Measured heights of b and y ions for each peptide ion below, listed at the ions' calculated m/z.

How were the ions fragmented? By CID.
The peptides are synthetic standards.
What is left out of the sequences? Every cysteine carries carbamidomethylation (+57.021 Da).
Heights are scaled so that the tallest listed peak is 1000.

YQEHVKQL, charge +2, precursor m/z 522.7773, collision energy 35
- (244.166, 42) [y4^2]
- (260.160, 156) [y2]
- (292.129, 292) [b2]
- (329.153, 21) [b5^2]
- (377.216, 31) [y6^2]
- (388.255, 271) [y3]
- (393.201, 73) [b6^2]
- (421.172, 125) [b3]
- (441.246, 83) [y7^2]
- (457.230, 1000) [b7^2]
- (487.324, 240) [y4]
- (558.231, 125) [b4]
- (624.383, 208) [y5]
- (657.299, 458) [b5]
- (753.425, 385) [y6]
- (785.394, 510) [b6]
- (881.484, 21) [y7]
- (913.453, 52) [b7]

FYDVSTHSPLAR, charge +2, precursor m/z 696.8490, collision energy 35
- (246.156, 20) [y2]
- (311.139, 80) [b2]
- (340.696, 30) [y6^2]
- (359.240, 10) [y3]
- (391.219, 30) [y7^2]
- (425.690, 20) [b7^2]
- (426.166, 560) [b3]
- (434.735, 90) [y8^2]
- (456.293, 420) [y4]
- (484.270, 280) [y9^2]
- (525.234, 90) [b4]
- (541.783, 390) [y10^2]
- (543.325, 600) [y5]
- (609.793, 50) [b11^2]
- (612.266, 50) [b5]
- (623.315, 160) [y11^2]
- (680.384, 560) [y6]
- (713.314, 20) [b6]
- (781.432, 380) [y7]
- (850.373, 290) [b7]
- (868.464, 1000) [y8]
- (937.405, 250) [b8]
- (967.532, 160) [y9]
- (1082.559, 260) [y10]
- (1147.542, 40) [b10]
- (1218.579, 80) [b11]

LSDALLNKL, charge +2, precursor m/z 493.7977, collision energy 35
- (201.123, 304) [b2]
- (244.166, 43) [y4^2]
- (260.197, 239) [y2]
- (300.708, 65) [y5^2]
- (316.150, 239) [b3]
- (374.240, 630) [y3]
- (387.187, 543) [b4]
- (428.250, 674) [b8^2]
- (437.256, 196) [y8^2]
- (487.324, 1000) [y4]
- (500.271, 478) [b5]
- (600.408, 565) [y5]
- (613.356, 630) [b6]
- (671.445, 261) [y6]
- (727.398, 348) [b7]
- (786.472, 1000) [y7]
- (855.493, 674) [b8]
- (873.504, 348) [y8]

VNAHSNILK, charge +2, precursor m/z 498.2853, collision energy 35
- (147.113, 77) [y1]
- (214.119, 205) [b2]
- (260.197, 115) [y2]
- (285.156, 103) [b3]
- (356.211, 269) [y6^2]
- (373.281, 26) [y3]
- (391.730, 628) [y7^2]
- (422.215, 218) [b4]
- (425.233, 26) [b8^2]
- (448.751, 1000) [y8^2]
- (487.324, 141) [y4]
- (509.247, 38) [b5]
- (574.356, 487) [y5]
- (623.290, 51) [b6]
- (711.415, 487) [y6]
- (736.374, 231) [b7]
- (782.452, 487) [y7]
- (849.458, 449) [b8]
- (896.495, 51) [y8]

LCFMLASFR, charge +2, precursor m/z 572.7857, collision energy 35
- (175.119, 50) [y1]
- (274.122, 310) [b2]
- (322.187, 60) [y2]
- (409.219, 200) [y3]
- (421.190, 130) [b3]
- (436.228, 30) [y7^2]
- (480.257, 300) [y4]
- (516.244, 170) [y8^2]
- (552.231, 120) [b4]
- (593.341, 220) [y5]
- (665.315, 160) [b5]
- (724.381, 240) [y6]
- (736.352, 120) [b6]
- (823.384, 20) [b7]
- (871.449, 1000) [y7]
- (970.453, 60) [b8]
- (1031.480, 20) [y8]

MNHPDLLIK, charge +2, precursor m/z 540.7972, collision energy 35
- (246.091, 113) [b2]
- (260.197, 81) [y2]
- (298.118, 16) [b5^2]
- (373.281, 32) [y3]
- (383.150, 419) [b3]
- (411.202, 16) [b7^2]
- (418.255, 774) [y7^2]
- (467.744, 32) [b8^2]
- (475.277, 97) [y8^2]
- (480.202, 48) [b4]
- (486.365, 194) [y4]
- (595.229, 129) [b5]
- (601.392, 48) [y5]
- (698.445, 1000) [y6]
- (708.313, 32) [b6]
- (821.397, 210) [b7]
- (835.504, 323) [y7]
- (934.482, 274) [b8]
- (949.547, 48) [y8]

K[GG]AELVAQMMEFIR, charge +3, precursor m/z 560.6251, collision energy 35
- (175.119, 110) [y1]
- (278.658, 20) [b4^2]
- (282.661, 10) [y4^2]
- (288.203, 150) [y2]
- (314.182, 60) [b2]
- (328.192, 30) [b5^2]
- (348.181, 160) [y5^2]
- (363.711, 200) [b6^2]
- (413.701, 340) [y6^2]
- (427.740, 410) [b7^2]
- (435.271, 480) [y3]
- (443.225, 30) [b3]
- (477.730, 330) [y7^2]
- (493.260, 1000) [b8^2]
- (513.249, 340) [y8^2]
- (564.314, 40) [y4]
- (619.325, 20) [y10^2]
- (623.302, 310) [b10^2]
- (655.377, 580) [b5]
- (683.846, 20) [y11^2]
- (695.354, 990) [y5]
- (696.836, 490) [b11^2]
- (719.365, 70) [y12^2]
- (726.414, 360) [b6]
- (753.378, 280) [b12^2]
- (826.395, 540) [y6]
- (854.473, 350) [b7]
- (954.454, 60) [y7]
- (985.514, 100) [b8]
- (1025.491, 10) [y8]
- (1116.554, 10) [b9]

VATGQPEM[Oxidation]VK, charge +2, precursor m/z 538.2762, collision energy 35
- (171.113, 34) [b2]
- (246.181, 23) [y2]
- (272.160, 57) [b3]
- (329.182, 34) [b4]
- (374.189, 34) [y6^2]
- (393.217, 34) [y3]
- (402.700, 11) [y7^2]
- (453.223, 761) [y8^2]
- (457.241, 307) [b5]
- (488.742, 125) [y9^2]
- (522.259, 80) [y4]
- (619.312, 1000) [y5]
- (683.336, 11) [b7]
- (747.371, 91) [y6]
- (804.392, 182) [y7]
- (830.371, 45) [b8]
- (905.440, 216) [y8]
- (929.440, 68) [b9]

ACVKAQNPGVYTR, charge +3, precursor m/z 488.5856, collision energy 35
- (175.119, 20) [y1]
- (232.075, 160) [b2]
- (276.167, 30) [y2]
- (329.671, 30) [b6^2]
- (331.143, 80) [b3]
- (346.690, 1000) [y6^2]
- (386.692, 150) [b7^2]
- (403.711, 80) [y7^2]
- (435.219, 60) [b8^2]
- (439.230, 460) [y3]
- (459.238, 50) [b4]
- (463.729, 240) [b9^2]
- (467.741, 40) [y8^2]
- (513.263, 220) [b10^2]
- (530.276, 10) [b5]
- (538.298, 180) [y4]
- (567.307, 200) [y10^2]
- (594.795, 20) [b11^2]
- (595.320, 190) [y5]
- (616.841, 790) [y11^2]
- (658.334, 90) [b6]
- (692.373, 410) [y6]
- (696.856, 20) [y12^2]
- (772.377, 280) [b7]
- (806.416, 20) [y7]
- (926.451, 20) [b9]

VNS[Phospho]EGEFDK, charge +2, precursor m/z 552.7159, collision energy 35
- (214.119, 60) [b2]
- (262.140, 30) [y2]
- (381.117, 30) [b3]
- (409.208, 90) [y3]
- (503.182, 1000) [y8^2]
- (510.160, 30) [b4]
- (538.251, 30) [y4]
- (595.272, 130) [y5]
- (724.315, 50) [y6]
- (891.313, 130) [y7]
- (958.319, 30) [b8]
- (1005.356, 40) [y8]

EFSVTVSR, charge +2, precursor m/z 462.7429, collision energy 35
- (175.119, 210) [y1]
- (262.151, 270) [y2]
- (277.118, 10) [b2]
- (361.219, 320) [y3]
- (364.150, 1000) [b3]
- (398.222, 30) [y7^2]
- (561.336, 850) [y5]
- (564.266, 170) [b5]
- (648.367, 20) [y6]
- (663.335, 110) [b6]
- (750.367, 50) [b7]
- (795.436, 10) [y7]

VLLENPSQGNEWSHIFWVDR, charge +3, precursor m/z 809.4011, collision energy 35
- (326.244, 30) [b3]
- (455.286, 40) [b4]
- (569.329, 70) [b5]
- (575.294, 20) [y4]
- (623.312, 20) [y9^2]
- (666.382, 10) [b6]
- (687.833, 20) [y10^2]
- (722.362, 50) [y5]
- (744.855, 20) [y11^2]
- (753.414, 10) [b7]
- (773.365, 170) [y12^2]
- (796.379, 10) [b14^2]
- (837.395, 20) [y13^2]
- (852.921, 20) [b15^2]
- (881.473, 90) [b8]
- (929.437, 1000) [y15^2]
- (986.458, 640) [y16^2]
- (1050.980, 400) [y17^2]
- (1052.537, 130) [b10]
- (1107.522, 610) [y18^2]
- (1126.542, 20) [b19^2]
- (1164.064, 20) [y19^2]